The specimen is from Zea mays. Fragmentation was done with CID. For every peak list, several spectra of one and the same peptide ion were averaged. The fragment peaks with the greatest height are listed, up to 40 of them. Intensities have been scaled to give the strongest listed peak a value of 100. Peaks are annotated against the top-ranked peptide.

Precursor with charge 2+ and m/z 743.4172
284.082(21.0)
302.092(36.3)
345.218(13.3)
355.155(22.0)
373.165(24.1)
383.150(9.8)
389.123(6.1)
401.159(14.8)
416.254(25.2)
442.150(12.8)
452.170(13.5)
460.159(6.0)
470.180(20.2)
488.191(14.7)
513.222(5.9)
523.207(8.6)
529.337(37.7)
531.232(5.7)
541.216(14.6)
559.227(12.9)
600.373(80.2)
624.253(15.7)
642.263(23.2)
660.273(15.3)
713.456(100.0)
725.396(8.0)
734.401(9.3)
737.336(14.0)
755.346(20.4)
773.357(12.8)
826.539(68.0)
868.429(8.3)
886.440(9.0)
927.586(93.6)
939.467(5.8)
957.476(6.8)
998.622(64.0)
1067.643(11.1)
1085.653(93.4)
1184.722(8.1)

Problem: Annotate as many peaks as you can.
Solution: b3-H2O (284.08), b3 (302.09), y3 (345.22), a4 (373.17), b4-H2O (383.15), b4 (401.16), y4 (416.25), b5-H2O (470.18), b5 (488.19), y5 (529.34), a6 (531.23), b6-H2O (541.22), b6 (559.23), y6 (600.37), b7-H2O (642.26), b7 (660.27), y7 (713.46), parent-H2O++ (734.40), b8-H2O (755.35), b8 (773.36), y8 (826.54), b9-H2O (868.43), b9 (886.44), y9 (927.59), b10-H2O (939.47), b10 (957.48), y10 (998.62), y11-H2O (1067.64), y11 (1085.65), y12 (1184.72)

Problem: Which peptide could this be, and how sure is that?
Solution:
* EGDVSATLLALAGLR, probability 0.99

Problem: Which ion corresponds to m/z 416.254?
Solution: Ion y4 is the peak at m/z 416.254: the last 4 residues (AGLR), charge 1+.

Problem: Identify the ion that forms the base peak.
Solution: The ion y7 accounts for m/z 713.456: the last 7 residues (LALAGLR), charge 1+.